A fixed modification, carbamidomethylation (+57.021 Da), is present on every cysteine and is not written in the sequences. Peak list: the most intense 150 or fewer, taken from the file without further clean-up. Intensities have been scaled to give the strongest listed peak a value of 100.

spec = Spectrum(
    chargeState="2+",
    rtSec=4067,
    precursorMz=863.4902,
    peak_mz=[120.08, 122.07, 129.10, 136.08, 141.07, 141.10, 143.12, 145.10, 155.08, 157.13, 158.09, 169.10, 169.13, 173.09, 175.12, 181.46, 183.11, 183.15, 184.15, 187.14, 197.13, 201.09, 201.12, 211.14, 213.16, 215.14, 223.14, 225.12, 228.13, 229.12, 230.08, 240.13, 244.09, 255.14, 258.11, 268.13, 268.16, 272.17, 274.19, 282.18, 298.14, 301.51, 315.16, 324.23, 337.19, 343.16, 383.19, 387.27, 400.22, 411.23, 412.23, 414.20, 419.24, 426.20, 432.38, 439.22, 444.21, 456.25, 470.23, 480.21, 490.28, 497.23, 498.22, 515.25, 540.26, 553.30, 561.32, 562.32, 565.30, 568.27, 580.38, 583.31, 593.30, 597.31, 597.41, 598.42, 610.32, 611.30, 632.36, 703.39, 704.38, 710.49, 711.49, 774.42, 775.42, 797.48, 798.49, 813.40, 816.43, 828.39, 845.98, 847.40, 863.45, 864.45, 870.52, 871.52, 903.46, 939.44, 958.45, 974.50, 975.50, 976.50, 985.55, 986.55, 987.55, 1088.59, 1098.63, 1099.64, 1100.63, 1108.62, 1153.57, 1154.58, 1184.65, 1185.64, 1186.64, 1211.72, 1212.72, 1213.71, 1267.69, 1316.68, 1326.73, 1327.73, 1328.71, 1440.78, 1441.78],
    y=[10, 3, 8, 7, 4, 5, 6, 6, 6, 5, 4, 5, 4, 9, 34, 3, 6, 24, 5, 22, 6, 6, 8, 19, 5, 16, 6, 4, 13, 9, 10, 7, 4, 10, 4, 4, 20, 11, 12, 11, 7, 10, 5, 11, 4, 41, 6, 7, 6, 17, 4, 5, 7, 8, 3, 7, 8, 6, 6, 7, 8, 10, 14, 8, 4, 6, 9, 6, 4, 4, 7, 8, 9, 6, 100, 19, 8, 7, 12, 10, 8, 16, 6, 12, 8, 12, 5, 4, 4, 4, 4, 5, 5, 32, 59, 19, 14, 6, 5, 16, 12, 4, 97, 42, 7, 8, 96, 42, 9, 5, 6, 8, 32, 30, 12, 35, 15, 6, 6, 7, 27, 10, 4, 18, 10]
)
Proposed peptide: ATLNDLLDCIPLLVR (fairly high, 90%)
Chemical formula: C76H132N20O23S; Calculated mass: 1724.9495 Da; Bond coverage: 12 of 14; Observed mass: 1724.966 Da; Residues whose order the peaks leave open: A1-T2, P11-L12
Fragment annotation:
- y1, 175.12
- y2, 274.19
- y3, 387.27
- y5, 597.41
- y6, 710.49
- y7, 870.52
- y8, 985.55
- y9, 1098.63
- y10, 1211.72
- y12, 1440.78
- b2, 173.09
- b4, 400.22
- b5, 515.25
- y1-NH3, 158.09
- y5-NH3, 580.38
- b2-H2O, 155.08
- b3-H2O, 268.16
- b4-NH3, 383.19
- b5-H2O, 497.23
- b5-NH3, 498.22
- b6-H2O, 610.32
- b6-NH3, 611.30
- a2, 145.10
- IP-CO internal, 183.15
- TL-CO internal, 187.14
- TL-H2O internal, 197.13
- DL-CO internal, 201.12
- IP internal, 211.14
- LV internal, 213.16
- TL internal, 215.14
- LN internal, 228.13
- DL internal, 229.12
- ND internal, 230.08
- IPL internal, 324.23
- LND internal, 343.16
- TLND internal, 444.21
- LNDL internal, 456.25
- IP-CO internal 13C, 184.15
- y6 13C, 711.49
- y7 13C, 871.52
- y8 13C, 986.55
- y8 13C2, 987.55
- y9 13C, 1099.64
- y9 13C2, 1100.63
- y10 13C, 1212.72
- y12 13C, 1441.78

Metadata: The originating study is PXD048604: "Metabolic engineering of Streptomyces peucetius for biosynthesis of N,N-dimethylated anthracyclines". organism=Streptomyces peucetius subsp. caesius. enzyme=trypsin. Recorded with HCD fragmentation (instrument: Q Exactive HF).